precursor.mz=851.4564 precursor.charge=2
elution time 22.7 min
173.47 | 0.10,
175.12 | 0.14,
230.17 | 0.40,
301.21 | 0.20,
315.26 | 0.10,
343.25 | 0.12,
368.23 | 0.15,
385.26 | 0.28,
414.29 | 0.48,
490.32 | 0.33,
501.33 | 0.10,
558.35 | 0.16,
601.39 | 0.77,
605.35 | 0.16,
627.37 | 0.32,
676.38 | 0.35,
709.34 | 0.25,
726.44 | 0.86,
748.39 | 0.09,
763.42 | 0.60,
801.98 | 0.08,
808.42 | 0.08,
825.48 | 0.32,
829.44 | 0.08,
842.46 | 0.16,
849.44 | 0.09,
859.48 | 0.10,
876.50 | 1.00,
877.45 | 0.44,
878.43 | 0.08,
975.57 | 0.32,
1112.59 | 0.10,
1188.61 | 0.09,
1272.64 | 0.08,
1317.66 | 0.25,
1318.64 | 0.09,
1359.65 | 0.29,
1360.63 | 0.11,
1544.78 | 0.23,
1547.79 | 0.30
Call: (tmt)-LSC(cam)SAEPTLEPLR
Match confidence: very strong, 99%
PTMs: a TMT 6/10/11-plex tag on the N-terminus and carbamidomethylation on C3
Calculated monoisotopic mass: 1700.8970 Da
Error: +0.7 ppm
Intensity explained: 25%
Backbone bonds with an ion: 8 of 12
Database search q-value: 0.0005
Measured neutral mass: 1700.898 Da
Residues the ladder does not order: S4-A5, P7-L9, P11-L12
Matched peaks: y1 175.12, tag ion 230.17, a1 315.26, b1 343.25, y3-NH3 368.23, y3 385.26, b5 748.39, y7 825.48, precursor-H2O(2+) 842.46, y10 1112.59, b9 1188.61, y11 1272.64, b10 1317.66, y12 1359.65

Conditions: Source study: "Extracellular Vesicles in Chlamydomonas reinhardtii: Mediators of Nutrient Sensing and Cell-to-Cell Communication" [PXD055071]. The biological material was derived from Chlamydomonas reinhardtii. The sample: material: extracellular vesicles from culture medium. Digestion was done with trypsin. The fragmentation method was HCD, and the measurements were made on Orbitrap Fusion.